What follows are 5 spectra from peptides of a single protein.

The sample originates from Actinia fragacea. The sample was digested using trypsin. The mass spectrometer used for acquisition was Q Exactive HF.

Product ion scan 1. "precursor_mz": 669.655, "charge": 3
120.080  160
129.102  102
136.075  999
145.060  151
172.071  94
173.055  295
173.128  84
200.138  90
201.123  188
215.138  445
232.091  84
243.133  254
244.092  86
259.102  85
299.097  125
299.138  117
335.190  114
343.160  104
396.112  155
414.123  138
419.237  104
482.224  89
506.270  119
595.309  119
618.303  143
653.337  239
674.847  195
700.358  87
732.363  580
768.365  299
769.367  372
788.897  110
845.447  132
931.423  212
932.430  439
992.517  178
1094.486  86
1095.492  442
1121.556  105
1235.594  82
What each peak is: 120.08 = imm(F), 129.10 = y1-H2O, 145.06 = a2, 173.06 = b2, 232.09 = a3, 259.10 = SGN internal, 299.10 = b4-H2O, 335.19 = y3, 343.16 = NID internal, 414.12 = b5-NH3, 482.22 = y4, 595.31 = y5, 618.30 = y10++, 674.85 = y11++, 732.36 = y6, 788.90 = y13++, 845.45 = y7, 992.52 = y8, 1121.56 = y9, 1235.59 = y10
Suggested sequence: DGSGNIDLNEFLHLM(ox)TSK
Confidence in the match: almost certain, 99%

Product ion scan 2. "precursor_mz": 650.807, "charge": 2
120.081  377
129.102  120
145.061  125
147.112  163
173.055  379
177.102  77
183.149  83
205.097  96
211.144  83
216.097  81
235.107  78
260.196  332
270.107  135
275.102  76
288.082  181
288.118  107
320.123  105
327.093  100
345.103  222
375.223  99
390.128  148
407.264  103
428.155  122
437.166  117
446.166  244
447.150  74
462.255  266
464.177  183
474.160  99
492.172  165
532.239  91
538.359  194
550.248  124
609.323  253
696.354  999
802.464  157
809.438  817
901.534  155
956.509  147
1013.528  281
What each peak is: 120.08 = imm(F), 129.10 = y1-H2O, 145.06 = a2, 147.11 = y1, 173.06 = b2, 177.10 = GF-CO internal, 205.10 = GF internal, 235.11 = SF internal, 260.20 = y2, 288.08 = b3, 320.12 = DGF internal, 327.09 = b4-H2O, 345.10 = b4, 375.22 = y3, 437.17 = SFSD internal, 462.26 = y4, 464.18 = a5, 474.16 = b5-H2O, 492.17 = b5, 609.32 = y5, 696.35 = y6, 809.44 = y7, 956.51 = y8, 1013.53 = y9
Suggested sequence: DGDGFISFSDLK
Confidence in the match: almost certain, 99%

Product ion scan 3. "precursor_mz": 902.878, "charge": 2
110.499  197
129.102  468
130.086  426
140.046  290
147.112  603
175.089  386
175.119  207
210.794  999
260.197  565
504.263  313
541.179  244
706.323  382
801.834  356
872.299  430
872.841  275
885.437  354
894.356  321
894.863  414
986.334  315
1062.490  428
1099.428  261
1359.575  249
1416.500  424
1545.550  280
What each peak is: 129.10 = y1-H2O, 130.09 = y1-NH3, 147.11 = y1, 175.09 = a2, 260.20 = y2, 504.26 = y4, 541.18 = NEC(cam)H internal, 706.32 = y6, 801.83 = y13++, 872.30 = b7, 894.36 = parent-NH3++, 894.86 = parent-NH3++ 13C, 986.33 = b8, 1062.49 = y9, 1099.43 = b9, 1359.58 = y11, 1416.50 = b12, 1545.55 = b13
Suggested sequence: AMNEC(cam)HENLSDDELK
Confidence in the match: almost certain, 99%

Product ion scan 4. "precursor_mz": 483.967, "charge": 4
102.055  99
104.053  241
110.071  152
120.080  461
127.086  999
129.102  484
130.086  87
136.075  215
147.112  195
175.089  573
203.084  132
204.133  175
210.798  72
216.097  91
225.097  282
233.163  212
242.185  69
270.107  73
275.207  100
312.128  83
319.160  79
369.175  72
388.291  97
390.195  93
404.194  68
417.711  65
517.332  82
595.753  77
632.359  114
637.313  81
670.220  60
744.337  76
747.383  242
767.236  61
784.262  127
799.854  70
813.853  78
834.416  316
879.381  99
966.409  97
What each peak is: 102.06 = imm(E), 104.05 = imm(M), 110.07 = imm(H), 129.10 = y1-H2O, 130.09 = y1-NH3, 147.11 = y1, 175.09 = a2, 203.08 = b2, 275.21 = y2, 388.29 = y3, 417.71 = y7++, 517.33 = y4, 632.36 = y5, 744.34 = y12++, 747.38 = y6, 799.85 = y13-H2O++, 834.42 = y7
Suggested sequence: AMNEC(cam)HENLSDDELKK
Confidence in the match: almost certain, 99%

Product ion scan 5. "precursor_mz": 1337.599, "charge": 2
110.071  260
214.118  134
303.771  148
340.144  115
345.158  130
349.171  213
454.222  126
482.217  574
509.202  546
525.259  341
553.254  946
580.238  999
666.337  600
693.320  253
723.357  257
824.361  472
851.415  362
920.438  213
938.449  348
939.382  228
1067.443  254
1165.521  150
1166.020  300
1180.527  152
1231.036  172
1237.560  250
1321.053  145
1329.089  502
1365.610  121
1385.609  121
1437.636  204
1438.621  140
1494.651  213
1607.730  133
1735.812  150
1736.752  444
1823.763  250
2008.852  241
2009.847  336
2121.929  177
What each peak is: 110.07 = imm(H), 214.12 = b2, 340.14 = MHA internal, 345.16 = b3, 349.17 = y3, 454.22 = a4, 482.22 = b4, 509.20 = y4, 525.26 = a5, 553.25 = b5, 580.24 = y5, 666.34 = b6, 693.32 = y6, 723.36 = b7, 824.36 = y7, 851.42 = b8, 920.44 = b9-H2O, 938.45 = b9, 939.38 = y8, 1067.44 = y9, 1165.52 = y21++, 1166.02 = y21++ 13C, 1180.53 = y10, 1231.04 = y22++, 1237.56 = b12, 1329.09 = parent-NH3++, 1365.61 = b13, 1437.64 = y12, 1494.65 = b14, 1607.73 = b15, 1735.81 = b16, 1736.75 = y15, 1823.76 = y16, 2008.85 = y18, 2009.85 = y18 13C, 2121.93 = y19
Suggested sequence: NVMHALGQSPSDQEIQDMIAC(cam)SDK
Confidence in the match: almost certain, 99%

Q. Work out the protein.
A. Calmodulin-like isoform X1 (LOC116309065, A0A6P8J5S5, Actinia tenebrosa).

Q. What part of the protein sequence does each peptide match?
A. NVMHALGQSPSDQEIQDMIACSDK (72-95), DGSGNIDLNEFLHLMTSK (96-113), DGDGFISFSDLK (131-142), AMNECHENLSDDELK (144-158), AMNECHENLSDDELKK (144-159).

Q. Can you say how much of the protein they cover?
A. The coverage comes to 70 of 185 residues, or 38%.